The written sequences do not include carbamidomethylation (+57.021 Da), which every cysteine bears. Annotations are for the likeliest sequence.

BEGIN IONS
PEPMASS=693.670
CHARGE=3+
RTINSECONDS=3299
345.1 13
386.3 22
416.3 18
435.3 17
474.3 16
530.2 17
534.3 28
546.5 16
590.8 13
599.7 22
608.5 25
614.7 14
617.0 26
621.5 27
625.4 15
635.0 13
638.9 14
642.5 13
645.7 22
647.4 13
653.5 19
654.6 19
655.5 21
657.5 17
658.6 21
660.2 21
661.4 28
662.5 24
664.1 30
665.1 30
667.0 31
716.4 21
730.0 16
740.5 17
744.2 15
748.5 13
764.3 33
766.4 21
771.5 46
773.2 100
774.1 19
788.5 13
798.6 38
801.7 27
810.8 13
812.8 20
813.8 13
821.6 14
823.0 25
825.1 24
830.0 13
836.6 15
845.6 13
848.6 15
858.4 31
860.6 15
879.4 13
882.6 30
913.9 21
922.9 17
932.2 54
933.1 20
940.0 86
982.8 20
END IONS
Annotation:
773.2 y14^2
771.5 y7
858.4 y8 or y16^2
534.3 b5
823.0 y15^2
435.3 b4
730.0 y13^2
474.3 y4
345.1 y3
Candidate sequences:
1. AYEAVSIEQDDSPSLELGR - 0.99
Calculated mass: 2077.9804 Da
Backbone bonds with an ion: 6 of 18
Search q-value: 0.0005
Order not shown by the fragments: A1-A4, I7-S12, P13-L15, L17-R19

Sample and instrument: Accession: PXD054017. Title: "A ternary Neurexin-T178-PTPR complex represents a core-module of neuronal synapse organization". Species in the dataset: Mus musculus and Rattus norvegicus. Sample conditions: material: brain membrane fraction; treatment: affinity purification with anti-NRX1-3; method: Orbitrap Elite, CID top10. Peptides were produced with trypsin as the protease. The experiment used CID for fragmentation. Fragments were measured at unit resolution, so match them within 0.5 m/z.